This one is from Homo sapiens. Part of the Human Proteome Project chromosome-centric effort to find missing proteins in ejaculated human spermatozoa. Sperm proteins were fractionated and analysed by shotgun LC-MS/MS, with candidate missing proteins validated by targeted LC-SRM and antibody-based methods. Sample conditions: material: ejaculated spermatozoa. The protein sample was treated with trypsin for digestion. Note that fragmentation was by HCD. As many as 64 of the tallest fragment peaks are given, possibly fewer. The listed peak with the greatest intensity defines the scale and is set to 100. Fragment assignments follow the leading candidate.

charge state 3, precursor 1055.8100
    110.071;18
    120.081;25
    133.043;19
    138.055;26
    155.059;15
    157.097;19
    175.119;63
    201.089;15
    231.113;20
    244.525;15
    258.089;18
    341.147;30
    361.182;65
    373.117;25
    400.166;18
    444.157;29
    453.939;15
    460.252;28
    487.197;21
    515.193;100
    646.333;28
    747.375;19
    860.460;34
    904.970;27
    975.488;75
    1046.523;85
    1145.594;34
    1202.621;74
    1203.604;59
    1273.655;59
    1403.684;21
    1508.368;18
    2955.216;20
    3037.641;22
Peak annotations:
- 175.119: y1+
- 361.182: y3+
- 460.252: y4+
- 646.333: y5+
- 747.375: y6+
- 860.460: y7+
- 975.488: y8+
- 1046.523: y9+
- 1145.594: y10+
- 1202.621: y11+
- 1273.655: y12+
- 373.117: b3+
- 444.157: b4+
- 515.193: b5+
- 487.197: a5+
- 157.097: GV internal
- 201.089: EA internal
- 258.089: PC[Carbamidomethyl] internal
- 341.147: PNE internal
- 400.166: PC[Carbamidomethyl]AA internal
- 120.081: immonium F
- 133.043: immonium C(cam)
Putative peptide: DPC[Carbamidomethyl]AAPNEGFC[Carbamidomethyl]SAGVQTEAGVADLTWVGER selected as M+1
Conf.: 0.90
Mods: carbamidomethylation on C3 and carbamidomethylation on C11 | Calculated monoisotopic mass: 3163.3975 Da | Matched intensity: 76% | Bond coverage: 14 of 29 | From protein: Methylosome protein WDR77 (WDR77, Q9BQA1) | Residues the ladder does not order: D1-C3, P6-E18, G28-E29